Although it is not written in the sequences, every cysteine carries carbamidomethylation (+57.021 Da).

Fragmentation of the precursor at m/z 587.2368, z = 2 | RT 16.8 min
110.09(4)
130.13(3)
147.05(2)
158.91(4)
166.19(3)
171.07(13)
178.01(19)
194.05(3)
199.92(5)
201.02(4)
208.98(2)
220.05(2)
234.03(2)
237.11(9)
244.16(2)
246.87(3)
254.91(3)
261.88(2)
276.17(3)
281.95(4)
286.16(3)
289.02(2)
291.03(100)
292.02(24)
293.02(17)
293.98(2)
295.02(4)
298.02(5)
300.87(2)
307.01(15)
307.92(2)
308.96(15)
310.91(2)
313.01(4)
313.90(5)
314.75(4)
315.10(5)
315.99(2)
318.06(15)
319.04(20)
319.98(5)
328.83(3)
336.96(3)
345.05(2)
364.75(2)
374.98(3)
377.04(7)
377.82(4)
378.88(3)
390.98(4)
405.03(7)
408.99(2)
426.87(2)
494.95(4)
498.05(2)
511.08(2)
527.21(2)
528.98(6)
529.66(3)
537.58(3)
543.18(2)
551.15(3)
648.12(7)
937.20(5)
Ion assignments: 110.09 imm. H, 147.05 y1, 208.98 a2, 237.11 b2, 390.98 y3, 551.15 y4, 648.12 y5, 937.20 y7
Assignment: VHCEPCDEK
Estimated confidence: strong, 90%
Elemental formula: C46H72N14O18S2; Calculated monoisotopic mass: 1172.4590 Da; Share of listed intensity explained: 8%; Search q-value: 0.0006; Precursor neutral mass: 1172.459 Da

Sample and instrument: enzyme=trypsin. The technique used to fragment the peptides was HCD. Fragment m/z values are accurate only to about 0.5.